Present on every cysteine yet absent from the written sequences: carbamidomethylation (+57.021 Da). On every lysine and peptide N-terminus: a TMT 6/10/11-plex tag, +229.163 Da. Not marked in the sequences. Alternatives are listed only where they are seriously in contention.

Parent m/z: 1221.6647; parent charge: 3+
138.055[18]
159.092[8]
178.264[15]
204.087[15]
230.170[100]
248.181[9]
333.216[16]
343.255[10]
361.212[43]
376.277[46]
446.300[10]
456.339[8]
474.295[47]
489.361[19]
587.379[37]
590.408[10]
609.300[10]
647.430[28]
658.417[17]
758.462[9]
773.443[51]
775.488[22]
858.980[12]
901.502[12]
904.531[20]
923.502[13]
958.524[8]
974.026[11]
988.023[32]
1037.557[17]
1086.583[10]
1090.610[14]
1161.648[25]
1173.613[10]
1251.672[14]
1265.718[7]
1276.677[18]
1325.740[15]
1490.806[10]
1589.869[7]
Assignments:
376.277	y1 +K
489.361	y2 +L
590.408	y3 +T
647.430	y4 +G
775.488	y5 +Q
904.531	y6 +E
1090.610	y7 +W
1161.648	y8 +A
1276.677	y9 +D
1490.806	y11 +TL
1589.869	y12 +V
974.026	y15^2 +EEV
361.212	b1 +M
474.295	b2 +L
587.379	b3 +L
658.417	b4 +A
773.443	b5 +D
901.502	b6 +Q
958.524	b7 +G
1086.583	b8 +Q
1173.613	b9 +S
858.980	b11^2 +WK
923.502	b12^2 +E
988.023	b13^2 +E
1037.557	b14^2 +V
1251.672	b18^2
758.462	y5-NH3
333.216	a1
446.300	a2
159.092	imm W
230.170	intact tag
Sequence: MLLADQGQSWKEEVVTLDAWEQGTLK
Confidence: high
Other candidates: -
Elemental formula: C156[13C]12H267N36[15N]3O49S
Mass error: +2.4 ppm
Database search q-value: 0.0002
Order not fixed by the main ion series: W10-K11, T16-L17

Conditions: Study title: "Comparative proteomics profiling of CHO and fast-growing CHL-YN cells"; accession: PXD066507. The sample was obtained from Cricetulus griseus. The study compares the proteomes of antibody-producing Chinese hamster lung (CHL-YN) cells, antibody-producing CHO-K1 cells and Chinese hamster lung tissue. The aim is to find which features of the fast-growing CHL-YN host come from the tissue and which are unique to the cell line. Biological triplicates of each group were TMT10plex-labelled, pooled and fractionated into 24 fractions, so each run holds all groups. Recorded for this sample: tmt channels: CHO-K1-IgG cells, CHL-YN-IgG cells, lung tissue (triplicates); fraction: 12. Protein digestion was performed with trypsin. For these measurements the instrument was Orbitrap Fusion Lumos and fragmentation was done by HCD.